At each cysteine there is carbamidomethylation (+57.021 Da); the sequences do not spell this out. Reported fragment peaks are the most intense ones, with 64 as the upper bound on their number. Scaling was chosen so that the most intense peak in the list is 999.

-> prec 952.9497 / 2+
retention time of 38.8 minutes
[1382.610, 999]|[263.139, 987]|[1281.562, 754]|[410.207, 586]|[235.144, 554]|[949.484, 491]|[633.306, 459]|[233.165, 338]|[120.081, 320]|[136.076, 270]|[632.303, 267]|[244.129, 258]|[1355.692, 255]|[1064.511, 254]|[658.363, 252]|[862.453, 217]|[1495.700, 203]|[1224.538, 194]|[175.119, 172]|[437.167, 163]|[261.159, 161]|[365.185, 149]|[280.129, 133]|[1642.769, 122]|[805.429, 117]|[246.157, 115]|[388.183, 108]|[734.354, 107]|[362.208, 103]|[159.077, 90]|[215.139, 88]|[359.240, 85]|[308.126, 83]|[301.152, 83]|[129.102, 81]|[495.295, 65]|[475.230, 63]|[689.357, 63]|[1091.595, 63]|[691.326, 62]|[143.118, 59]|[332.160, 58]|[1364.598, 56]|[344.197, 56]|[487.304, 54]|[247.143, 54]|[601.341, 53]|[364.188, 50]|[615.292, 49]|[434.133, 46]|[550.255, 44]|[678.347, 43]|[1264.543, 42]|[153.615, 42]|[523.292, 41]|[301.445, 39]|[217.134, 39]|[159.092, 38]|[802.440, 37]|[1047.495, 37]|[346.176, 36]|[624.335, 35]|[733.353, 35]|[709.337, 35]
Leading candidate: YVFITGCDSGFGNQLAR (99%)
Mods: only the fixed ones; Share of listed intensity explained: 72%; Bond coverage: 14 of 16; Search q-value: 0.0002; Precursor neutral mass: 1903.885 Da; Residues whose order the peaks leave open: Y1-V2, N13-Q14
Peak assignments:
- 1382.610: y(13)
- 263.139: b(2)
- 1281.562: y(12)
- 410.207: b(3)
- 235.144: a(2)
- 949.484: y(9)
- 233.165: int(FI-CO)
- 120.081: imm. F
- 136.076: imm. Y
- 1064.511: y(10)
- 658.363: y(6)
- 862.453: y(8)
- 1495.700: y(14)
- 1224.538: y(11)
- 175.119: y(1)
- 261.159: int(FI)
- 1642.769: y(15)
- 805.429: y(7)
- 246.157: y(2)
- 362.208: int(FIT)
- 159.077: int(TG)
- 215.139: int(IT)
- 359.240: y(3)
- 495.295: a(4)
- 1364.598: y(13)-H2O
- 344.197: int(FIT-H2O)
- 247.143: int(VF)
- 601.341: y(5)
- 434.133: int(TGCD)
- 1264.543: y(12)-NH3
- 523.292: b(4)
- 624.335: b(5)

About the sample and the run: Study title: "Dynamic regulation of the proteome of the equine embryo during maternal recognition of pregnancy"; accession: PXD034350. The sample was taken from Equus caballus. Sample conditions: material: embryo (conceptus). The proteins had been digested by trypsin. The instrument was Q Exactive HF, and the fragmentation method was HCD.